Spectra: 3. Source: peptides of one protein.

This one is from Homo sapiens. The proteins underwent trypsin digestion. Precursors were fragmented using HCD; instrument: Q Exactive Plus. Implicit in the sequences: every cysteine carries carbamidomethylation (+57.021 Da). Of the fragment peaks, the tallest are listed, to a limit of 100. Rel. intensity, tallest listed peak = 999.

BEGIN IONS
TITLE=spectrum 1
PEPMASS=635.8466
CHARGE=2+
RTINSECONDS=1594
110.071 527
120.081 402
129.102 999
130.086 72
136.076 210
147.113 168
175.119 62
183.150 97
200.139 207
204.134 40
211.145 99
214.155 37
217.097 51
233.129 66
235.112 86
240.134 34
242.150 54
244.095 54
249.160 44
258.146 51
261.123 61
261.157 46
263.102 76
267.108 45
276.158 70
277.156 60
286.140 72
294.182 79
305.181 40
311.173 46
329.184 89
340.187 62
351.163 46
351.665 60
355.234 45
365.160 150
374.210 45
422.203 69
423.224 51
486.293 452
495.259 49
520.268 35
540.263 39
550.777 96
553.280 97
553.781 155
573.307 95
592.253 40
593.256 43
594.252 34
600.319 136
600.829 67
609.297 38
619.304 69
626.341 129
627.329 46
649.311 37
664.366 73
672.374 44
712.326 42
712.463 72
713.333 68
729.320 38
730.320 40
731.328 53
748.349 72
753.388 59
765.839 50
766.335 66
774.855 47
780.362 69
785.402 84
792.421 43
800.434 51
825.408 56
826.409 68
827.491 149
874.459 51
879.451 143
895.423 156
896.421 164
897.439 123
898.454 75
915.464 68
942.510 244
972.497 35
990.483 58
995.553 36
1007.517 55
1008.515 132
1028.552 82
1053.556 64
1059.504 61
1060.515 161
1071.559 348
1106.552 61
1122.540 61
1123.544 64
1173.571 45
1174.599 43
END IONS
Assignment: AKEN[Deamidated]DLLPLEK
Confidence: 99%
Marked peaks: [(129.102, "y1-H2O+"), (130.086, "y1-NH3+"), (147.113, "y1+"), (200.139, "b2+"), (258.146, "y2-H2O+"), (276.158, "y2+"), (311.173, "b3-H2O+"), (329.184, "b3+"), (340.187, "internal PLE"), (486.293, "y4+"), (553.781, "b10-H2O++"), (600.319, "y10++"), (627.329, "parent-NH3++"), (712.463, "y6+"), (785.402, "b7+"), (827.491, "y7+"), (942.510, "y8+"), (995.553, "b9+"), (1053.556, "y9-H2O+"), (1071.559, "y9+"), (1106.552, "b10-H2O+")]

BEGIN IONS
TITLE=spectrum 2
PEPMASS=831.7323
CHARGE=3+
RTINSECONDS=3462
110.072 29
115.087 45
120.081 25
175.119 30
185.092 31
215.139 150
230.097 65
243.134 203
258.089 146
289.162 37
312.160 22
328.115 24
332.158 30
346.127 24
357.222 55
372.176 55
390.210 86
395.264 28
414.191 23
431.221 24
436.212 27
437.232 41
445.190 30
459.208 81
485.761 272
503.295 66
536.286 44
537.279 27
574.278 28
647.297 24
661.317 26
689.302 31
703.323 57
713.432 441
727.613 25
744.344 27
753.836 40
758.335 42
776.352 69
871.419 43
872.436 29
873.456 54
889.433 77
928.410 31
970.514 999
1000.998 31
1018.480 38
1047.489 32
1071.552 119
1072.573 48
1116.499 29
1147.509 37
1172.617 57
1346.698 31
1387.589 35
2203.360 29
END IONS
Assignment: IEESPFSVEESSTTPCPLLTGGR
Confidence: 99%
Marked peaks: [(120.081, "F immonium"), (175.119, "y1+"), (185.092, "internal SP"), (215.139, "a2+"), (230.097, "internal PC-CO"), (243.134, "b2+"), (258.089, "internal PC"), (289.162, "y3+"), (328.115, "internal EES-H2O"), (346.127, "internal EES"), (357.222, "y7++"), (372.176, "b3+"), (390.210, "y4+"), (437.232, "y8++"), (445.190, "internal SVEE"), (459.208, "b4+"), (485.761, "y9++"), (503.295, "y5+"), (536.286, "y10++"), (703.323, "b6+"), (713.432, "y7+"), (871.419, "b8-H2O+"), (873.456, "y8+"), (889.433, "b8+"), (970.514, "y9+"), (1018.480, "b9+"), (1071.552, "y10+"), (1147.509, "b10+"), (1172.617, "y11+")]

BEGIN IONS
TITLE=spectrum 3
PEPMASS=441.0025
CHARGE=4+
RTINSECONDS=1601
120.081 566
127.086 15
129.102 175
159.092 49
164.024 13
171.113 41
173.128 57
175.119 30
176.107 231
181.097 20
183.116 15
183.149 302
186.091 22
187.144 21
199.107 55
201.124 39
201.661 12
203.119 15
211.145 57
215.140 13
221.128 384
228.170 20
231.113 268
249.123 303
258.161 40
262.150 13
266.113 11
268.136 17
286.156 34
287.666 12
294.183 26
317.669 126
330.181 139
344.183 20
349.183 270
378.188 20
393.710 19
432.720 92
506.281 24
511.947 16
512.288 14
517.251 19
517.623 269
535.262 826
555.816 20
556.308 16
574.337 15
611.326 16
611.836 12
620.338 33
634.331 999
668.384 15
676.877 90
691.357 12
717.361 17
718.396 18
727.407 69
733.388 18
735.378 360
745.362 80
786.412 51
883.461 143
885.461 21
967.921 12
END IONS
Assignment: PLPTLEVKPPDRPSSK
Confidence: 99%
Marked peaks: [(129.102, "y1-H2O+"), (183.149, "a2+"), (211.145, "b2+"), (287.666, "y5++"), (393.710, "y7++"), (506.281, "y9++"), (517.623, "y14+++"), (555.816, "y10++"), (574.337, "y5+"), (611.326, "y11-H2O++"), (611.836, "y11-NH3++"), (620.338, "y11++"), (676.877, "y12++"), (718.396, "y13-H2O++"), (727.407, "y13++"), (786.412, "y7+"), (883.461, "y8+")]

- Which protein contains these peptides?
  Splicing factor, suppressor of white-apricot homolog (SFSWAP, Q12872).

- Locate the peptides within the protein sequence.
  AKENDLLPLEK (585-595), IEESPFSVEESSTTPCPLLTGGR (706-728), PLPTLEVKPPDRPSSK (729-744).

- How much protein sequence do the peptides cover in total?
  The peptides cover 50 of the 951 residues, i.e. 5%.